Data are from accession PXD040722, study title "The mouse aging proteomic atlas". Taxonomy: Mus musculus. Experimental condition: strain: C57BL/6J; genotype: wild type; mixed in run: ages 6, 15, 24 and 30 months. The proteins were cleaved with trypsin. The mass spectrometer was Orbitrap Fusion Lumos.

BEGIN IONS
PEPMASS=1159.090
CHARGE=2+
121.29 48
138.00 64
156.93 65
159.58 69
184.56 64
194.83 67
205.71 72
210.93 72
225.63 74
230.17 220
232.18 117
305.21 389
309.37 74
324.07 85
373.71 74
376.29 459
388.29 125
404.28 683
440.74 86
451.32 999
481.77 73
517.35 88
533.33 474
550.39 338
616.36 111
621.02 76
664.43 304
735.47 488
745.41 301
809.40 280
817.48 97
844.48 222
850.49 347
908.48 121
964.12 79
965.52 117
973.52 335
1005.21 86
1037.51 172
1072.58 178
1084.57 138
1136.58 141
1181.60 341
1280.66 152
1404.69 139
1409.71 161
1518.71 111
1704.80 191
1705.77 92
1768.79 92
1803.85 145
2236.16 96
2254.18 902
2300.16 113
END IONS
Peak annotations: 305.21 tag ion, 376.29 a1, 404.28 b1, 451.32 y1, 533.33 b2, 550.39 y2, 664.43 y3, 735.47 y4, 745.41 b4-CH4SO, 809.40 b4, 844.48 b5-CH4SO, 850.49 y5, 908.48 b5, 965.52 y6, 973.52 b6-CH4SO, 1037.51 b6, 1072.58 b7-CH4SO, 1136.58 b7, 1181.60 y8, 1280.66 y9, 1409.71 y10, 1518.71 b11-CH4SO
Proposed sequence: [TMTpro]-VEM[Oxidation]EVEVSEDDANVK[TMTpro] - near certain, 99%
Mods: a TMTpro tag on the N-terminus, oxidation on M3 and a TMTpro tag on K15
Formula: C85[13C]14H163N19[15N]4O37S
Calculated mass: 2316.1652 Da
Bonds covered: 12 of 14
Observed mass: 2316.165 Da